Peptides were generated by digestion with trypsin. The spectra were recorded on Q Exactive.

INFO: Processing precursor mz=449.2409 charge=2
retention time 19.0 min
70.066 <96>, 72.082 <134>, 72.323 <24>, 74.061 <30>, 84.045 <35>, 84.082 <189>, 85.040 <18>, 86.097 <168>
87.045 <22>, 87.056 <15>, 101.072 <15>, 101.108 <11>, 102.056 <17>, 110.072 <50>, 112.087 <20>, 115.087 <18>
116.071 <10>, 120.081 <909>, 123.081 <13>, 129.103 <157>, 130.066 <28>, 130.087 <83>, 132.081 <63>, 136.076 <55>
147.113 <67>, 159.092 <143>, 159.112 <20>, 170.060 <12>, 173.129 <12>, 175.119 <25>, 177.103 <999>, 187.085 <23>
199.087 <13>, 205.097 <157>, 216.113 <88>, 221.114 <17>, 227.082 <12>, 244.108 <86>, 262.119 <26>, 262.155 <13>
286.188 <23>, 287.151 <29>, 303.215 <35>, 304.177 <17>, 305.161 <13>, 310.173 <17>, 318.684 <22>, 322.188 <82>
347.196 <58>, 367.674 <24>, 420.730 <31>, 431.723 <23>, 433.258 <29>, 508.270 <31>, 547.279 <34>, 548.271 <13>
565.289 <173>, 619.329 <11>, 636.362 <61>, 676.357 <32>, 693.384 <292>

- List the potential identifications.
  1. GFGWFRK, strong

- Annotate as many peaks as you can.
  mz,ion
147.113,y1
303.215,y2
636.362,y4
318.684,y4++
693.384,y5
347.196,y5++
420.730,y6++
205.097,b2
262.119,b3
129.103,y1-H2O
130.087,y1-NH3
286.188,y2-NH3
433.258,y3-NH3
310.173,y4-NH3++
676.357,y5-NH3
187.085,b2-H2O
244.108,b3-H2O
367.674,b6-NH3++
177.103,a2
304.177,int(FR)
547.279,int(GWFR)
84.082,imm(K-NH3)
101.108,imm(K)
112.087,imm(R-NH3)
120.081,imm(F)
159.092,imm(W)